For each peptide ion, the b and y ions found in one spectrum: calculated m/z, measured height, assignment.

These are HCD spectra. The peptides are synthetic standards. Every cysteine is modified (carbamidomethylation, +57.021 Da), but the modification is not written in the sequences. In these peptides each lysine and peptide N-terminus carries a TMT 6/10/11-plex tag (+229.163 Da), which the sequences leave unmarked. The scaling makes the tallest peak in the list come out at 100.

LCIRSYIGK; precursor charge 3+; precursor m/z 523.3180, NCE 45
433.297;100 = y2
503.285;66 = b2
343.254;40 = b1
546.381;36 = y3
376.276;23 = y1
796.477;21 = y5
616.369;19 = b3
386.739;15 = b4++
709.445;14 = y4
613.350;6 = y8++
511.786;5 = b6++
430.255;4 = b5++
533.335;4 = y7++
568.328;3 = b7++
398.742;2 = y5++
476.793;2 = y6++
596.839;2 = b8++
772.470;2 = b4
859.502;2 = b5
1022.565;2 = b6
1225.693;1 = y8

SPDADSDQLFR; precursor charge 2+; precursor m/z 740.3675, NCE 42
175.119;100 = y1
317.202;89 = b1
563.330;85 = y4
529.282;57 = b3
765.389;42 = y6
715.346;31 = b5
917.405;28 = b7
951.453;22 = y8
322.187;19 = y2
600.319;15 = b4
435.271;11 = y3
1045.464;9 = b8
1163.533;9 = y10
802.378;6 = b6
678.357;4 = y5
1066.480;4 = y9
880.416;3 = y7
1158.548;1 = b9

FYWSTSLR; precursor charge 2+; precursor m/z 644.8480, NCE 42
175.119;100 = y1
377.239;59 = b1
540.302;59 = b2
726.381;25 = b3
813.413;18 = b4
912.457;16 = y7
563.315;15 = y5
749.394;14 = y6
914.461;10 = b5
288.203;9 = y2
375.235;9 = y3
476.283;7 = y4
1114.577;7 = b7
1001.493;5 = b6

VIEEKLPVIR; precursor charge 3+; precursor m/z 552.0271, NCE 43
175.119;100 = y1
529.337;99 = b5++
585.879;85 = b6++
329.239;49 = b1
484.324;34 = y4
663.421;32 = y9++
683.939;27 = b8++
571.365;23 = b3
442.323;20 = b2
634.405;17 = b7++
542.358;14 = y7++
700.408;14 = b4
740.481;12 = b9++
477.837;11 = y6++
606.879;11 = y8++
597.408;10 = y5
288.203;8 = y2
1212.751;4 = y8
1325.835;4 = y9
1267.803;3 = b7
387.271;2 = y3
954.666;2 = y6
1083.709;2 = y7

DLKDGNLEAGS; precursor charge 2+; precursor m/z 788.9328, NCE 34
672.382;100 = b8++
551.319;92 = b6++
607.861;42 = b7++
345.197;41 = b1
707.901;29 = b9++
736.411;16 = b10++
458.281;10 = b2
494.297;10 = b5++
163.071;6 = y2
1101.630;5 = b6
106.050;4 = y1
930.566;4 = b4
1232.668;4 = y10
234.108;2 = y3
815.539;2 = b3
1119.584;2 = y9
1214.714;1 = b7
1343.757;1 = b8

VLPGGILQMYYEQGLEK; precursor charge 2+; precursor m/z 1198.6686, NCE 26
442.323;100 = b2
978.011;38 = y15++
329.239;34 = b1
1034.553;25 = y16++
376.276;23 = y1
766.502;14 = b6
675.424;12 = y4
803.482;11 = y5
879.586;11 = b7
505.318;10 = y2
1007.645;10 = b8
1095.588;8 = y7
1258.652;8 = y8
932.525;7 = y6
1138.686;7 = b9
1955.015;7 = y15
1301.749;5 = b10
1389.692;5 = y9
653.418;4 = b5
1517.751;4 = y10
1630.835;4 = y11
539.375;3 = b3
596.397;3 = b4
618.402;3 = y3
1464.812;3 = b11
1593.855;3 = b12
1721.913;3 = b13

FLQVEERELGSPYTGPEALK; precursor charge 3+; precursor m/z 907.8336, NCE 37
376.276;100 = y1
377.239;67 = b1
843.514;55 = y6
560.397;53 = y3
489.360;48 = y2
618.381;43 = b3
786.492;34 = y5
490.323;31 = b2
846.492;29 = b5
944.561;29 = y7
717.450;26 = b4
938.504;24 = y15++
759.412;21 = b11++
1117.071;21 = b18++
1173.613;19 = b19++
566.322;16 = b7++
873.983;16 = y14++
889.470;16 = b13++
1204.677;16 = y9
393.750;14 = y5++
689.440;14 = y4
939.994;14 = b14++
968.504;14 = b15++
975.535;14 = b6
1081.552;14 = b17++
1173.131;14 = y19++
630.843;12 = b8++
687.385;10 = b9++
715.896;10 = b10++
1107.625;10 = y8
1116.589;10 = y18++
1052.560;9 = y17++
602.842;7 = y9++
1003.026;7 = y16++
807.938;5 = b12++
1260.679;5 = b8
1017.031;3 = b16++
1291.710;3 = y10
1348.731;3 = y11
1373.763;3 = b9
1430.784;3 = b10
1517.816;3 = b11
422.260;2 = y6++
472.784;2 = y7++